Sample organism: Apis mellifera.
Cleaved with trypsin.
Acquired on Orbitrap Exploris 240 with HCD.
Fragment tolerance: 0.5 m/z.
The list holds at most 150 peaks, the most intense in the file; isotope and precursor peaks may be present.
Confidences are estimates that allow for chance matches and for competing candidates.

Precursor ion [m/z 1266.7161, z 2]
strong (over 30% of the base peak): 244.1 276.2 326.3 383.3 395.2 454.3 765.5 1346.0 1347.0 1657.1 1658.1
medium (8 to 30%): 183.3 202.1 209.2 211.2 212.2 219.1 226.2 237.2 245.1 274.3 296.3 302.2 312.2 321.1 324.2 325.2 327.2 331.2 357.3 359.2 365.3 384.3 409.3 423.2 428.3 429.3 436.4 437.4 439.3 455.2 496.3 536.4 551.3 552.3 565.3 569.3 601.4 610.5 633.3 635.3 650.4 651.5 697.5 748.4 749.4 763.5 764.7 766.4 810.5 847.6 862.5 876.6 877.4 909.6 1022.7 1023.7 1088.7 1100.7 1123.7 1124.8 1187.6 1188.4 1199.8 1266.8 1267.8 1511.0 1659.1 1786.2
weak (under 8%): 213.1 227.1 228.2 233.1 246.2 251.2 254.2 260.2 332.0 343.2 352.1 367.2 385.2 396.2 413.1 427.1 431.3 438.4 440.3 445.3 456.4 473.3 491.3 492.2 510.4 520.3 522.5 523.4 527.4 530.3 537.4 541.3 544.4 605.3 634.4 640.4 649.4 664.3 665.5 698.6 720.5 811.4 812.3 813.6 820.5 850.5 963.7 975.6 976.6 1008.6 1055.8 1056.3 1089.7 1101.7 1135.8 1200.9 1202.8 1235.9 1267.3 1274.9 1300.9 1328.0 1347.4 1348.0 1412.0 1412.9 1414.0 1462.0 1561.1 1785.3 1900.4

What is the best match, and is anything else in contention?
1. AM[Oxidation]GFPLDKPVDPLLLVLSNIHVK [99%]

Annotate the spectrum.
b2+ 219.1, y2+ 246.2, b3+ 276.2, y3-H2O+ 365.3, y3+ 383.3, y3+ M+1 384.3, a4+ 395.2, b4+ 423.2, y4+ 496.3, b5+ 520.3, a6+ 605.3, y5+ 610.5, b6+ 633.3, b6+ M+1 634.4, y6+ 697.5, y6+ M+1 698.6, a7+ 720.5, b7+ 748.4, b7+ M+1 749.4, y7+ 810.5, y7+ M+1 811.4, b8+ 876.6, y8+ 909.6, y9+ 1022.7, y9+ M+1 1023.7, y10+ 1135.8, b11+ 1187.6, y12-H2O+ 1328.0, y12+ 1346.0, y12+ M+1 1347.0, y15+ 1657.1, y15+ M+1 1658.1, y16+ 1785.3, y16+ M+1 1786.2

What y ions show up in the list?
y2, y3, y4, y5, y6, y7, y8, y9, y10, y12, y15 and y16.

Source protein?
Hexamerin 70b (Hex70b, Q6J4Q1), residues 645 to 667.

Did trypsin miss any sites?
Zero.